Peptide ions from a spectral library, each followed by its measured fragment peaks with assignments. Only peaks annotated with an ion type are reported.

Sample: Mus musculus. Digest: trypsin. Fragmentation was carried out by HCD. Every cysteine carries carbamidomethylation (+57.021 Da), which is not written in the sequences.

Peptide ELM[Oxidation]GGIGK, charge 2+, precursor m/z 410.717
102.056:14.0 a1
129.103:54.9 y1-H2O
130.087:15.7 y1-NH3
147.113:31.3 y1
186.124:17.4 y2-H2O
204.135:76.7 y2
215.139:50.3 a2
225.124:8.9 b2-H2O
243.134:4.2 b2
257.653:53.0 y6-CH4SO^2
262.086:4.4 M[Oxidation]GG internal
289.652:10.3 y6^2
317.218:4.6 y3
372.159:39.7 b3-H2O
374.240:12.7 y4
429.181:7.5 b4-H2O
431.262:100.0 y5
486.202:20.7 b5-H2O
514.299:28.8 y6-CH4SO
578.298:47.5 y6
610.321:4.2 b7-CH4SO
Match probability: 0.99